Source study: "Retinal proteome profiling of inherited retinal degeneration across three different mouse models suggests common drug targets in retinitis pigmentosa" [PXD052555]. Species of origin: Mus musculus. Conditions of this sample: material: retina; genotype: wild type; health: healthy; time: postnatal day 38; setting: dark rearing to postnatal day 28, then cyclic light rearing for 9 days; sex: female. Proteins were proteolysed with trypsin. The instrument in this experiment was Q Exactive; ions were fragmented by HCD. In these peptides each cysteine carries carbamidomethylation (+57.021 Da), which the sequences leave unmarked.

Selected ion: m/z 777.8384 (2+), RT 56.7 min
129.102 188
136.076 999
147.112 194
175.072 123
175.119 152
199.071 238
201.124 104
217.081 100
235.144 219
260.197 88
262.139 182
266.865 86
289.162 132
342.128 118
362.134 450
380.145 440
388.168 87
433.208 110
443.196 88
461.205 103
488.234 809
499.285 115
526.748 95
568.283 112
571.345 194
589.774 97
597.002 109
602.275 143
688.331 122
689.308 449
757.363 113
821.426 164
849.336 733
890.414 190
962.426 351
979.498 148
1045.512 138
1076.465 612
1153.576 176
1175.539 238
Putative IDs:
  ESYVNLCSNPEDK (prob. 99%)
Modifications: only the fixed ones; Precursor mass error: -2.9 ppm; Cleavages seen: 10 of 12; Organism: Mus musculus; Observed mass: 1553.662 Da; Residues whose order the peaks leave open: E1-S2, P10-E11
Fragment annotation:
129.102 → y1-H2O
136.076 → Y immonium
147.112 → y1
199.071 → b2-H2O
217.081 → b2
262.139 → y2
342.128 → internal-PED
362.134 → b3-H2O
380.145 → b3
461.205 → b4-H2O
488.234 → y4
602.275 → y5
688.331 → b6-H2O
689.308 → y6
849.336 → y7
962.426 → y8
1076.465 → y9
1175.539 → y10